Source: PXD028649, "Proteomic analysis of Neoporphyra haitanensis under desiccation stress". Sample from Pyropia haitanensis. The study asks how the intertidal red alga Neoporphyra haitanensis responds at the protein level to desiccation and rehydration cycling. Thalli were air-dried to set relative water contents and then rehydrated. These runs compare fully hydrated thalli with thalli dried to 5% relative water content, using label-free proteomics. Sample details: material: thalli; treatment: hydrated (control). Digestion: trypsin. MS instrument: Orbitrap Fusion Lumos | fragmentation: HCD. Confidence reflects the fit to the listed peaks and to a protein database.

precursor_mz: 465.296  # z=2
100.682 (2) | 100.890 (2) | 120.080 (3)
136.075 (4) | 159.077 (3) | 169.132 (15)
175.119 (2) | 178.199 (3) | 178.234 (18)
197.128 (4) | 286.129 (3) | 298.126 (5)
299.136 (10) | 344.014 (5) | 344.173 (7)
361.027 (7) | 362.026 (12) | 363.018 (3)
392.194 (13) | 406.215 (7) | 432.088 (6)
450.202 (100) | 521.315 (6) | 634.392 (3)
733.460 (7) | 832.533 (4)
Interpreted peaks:
y5	634.392
y6 +V	733.460
y7 +V	832.533
b2 +PV	197.128
a2	169.132
F immonium	120.080
Likeliest peptide: PVVLFNLK
Posterior probability: 0.90
Could also be: none found
Modified residues: none
Elemental formula: C46H76N10O10
Calculated mass: 928.5746 Da
Bond coverage: 3 of 7
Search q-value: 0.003
Source protein: Uncharacterized protein (I4F81_007277, A0ACC3C4E6)
Residues whose order the peaks leave open: L4-K8